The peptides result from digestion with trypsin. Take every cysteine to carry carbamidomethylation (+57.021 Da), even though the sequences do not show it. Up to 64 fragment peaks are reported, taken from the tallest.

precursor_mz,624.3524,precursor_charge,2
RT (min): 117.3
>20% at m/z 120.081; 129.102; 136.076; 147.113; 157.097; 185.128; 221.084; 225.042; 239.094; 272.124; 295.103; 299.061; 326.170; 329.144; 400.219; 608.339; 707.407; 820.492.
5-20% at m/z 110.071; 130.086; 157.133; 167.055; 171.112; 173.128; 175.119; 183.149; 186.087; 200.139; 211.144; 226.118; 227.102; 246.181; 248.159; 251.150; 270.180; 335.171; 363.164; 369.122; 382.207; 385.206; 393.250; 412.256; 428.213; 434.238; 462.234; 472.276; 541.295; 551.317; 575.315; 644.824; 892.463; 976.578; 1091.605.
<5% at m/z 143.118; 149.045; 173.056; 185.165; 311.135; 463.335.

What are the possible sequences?
GVDGVIVGSAFVK
How sure: 0.99
Competing matches: -

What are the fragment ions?
129.102 (a2) | 820.492 (y8) | 707.407 (y7) | 608.339 (y6) | 120.081 (imm. F) | 272.124 (b3) | 157.097 (b2) | 400.219 (a5) | 329.144 (b4) | 147.113 (y1) | 428.213 (b5) | 246.181 (y2) | 976.578 (y10) | 1091.605 (y11) | 363.164 (internal GSAF) | 130.086 (y1-NH3) | 385.206 (internal DGVI) | 270.180 (internal GVI) | 551.317 (y5) | 393.250 (y3) | 541.295 (b6) | 311.135 (b4-H2O) | 173.056 (internal DG)

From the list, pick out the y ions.
y1, y2, y3, y5, y6, y7, y8, y10 and y11.

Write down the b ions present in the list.
b2, b3, b4, b5 and b6.